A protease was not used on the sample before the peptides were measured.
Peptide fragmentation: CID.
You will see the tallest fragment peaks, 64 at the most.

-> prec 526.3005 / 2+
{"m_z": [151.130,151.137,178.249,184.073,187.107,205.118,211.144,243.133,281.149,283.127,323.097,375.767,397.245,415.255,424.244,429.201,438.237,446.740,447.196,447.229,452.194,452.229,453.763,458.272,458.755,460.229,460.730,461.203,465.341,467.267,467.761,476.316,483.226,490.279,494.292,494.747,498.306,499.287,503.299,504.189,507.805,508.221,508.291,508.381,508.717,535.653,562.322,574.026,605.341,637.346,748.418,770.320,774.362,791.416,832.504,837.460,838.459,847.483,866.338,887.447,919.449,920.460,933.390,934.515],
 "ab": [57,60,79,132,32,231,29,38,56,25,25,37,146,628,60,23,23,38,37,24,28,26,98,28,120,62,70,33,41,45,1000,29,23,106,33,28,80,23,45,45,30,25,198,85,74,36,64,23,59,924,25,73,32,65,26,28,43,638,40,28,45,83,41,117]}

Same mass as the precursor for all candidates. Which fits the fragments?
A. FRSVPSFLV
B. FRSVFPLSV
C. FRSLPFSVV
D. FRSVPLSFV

FRSVFPLSV, choice B.

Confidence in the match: 99%
Peaks accounted for: y2 at 205.12, y4 at 415.26, y5 at 562.32, y7 at 748.42, b4 at 490.28, b5 at 637.35, b7 at 847.48, b7++ at 424.24, b8 at 934.52, b8++ at 467.76, y2-H2O at 187.11, y4-H2O at 397.25, b8-H2O++ at 458.76, int. PL at 211.14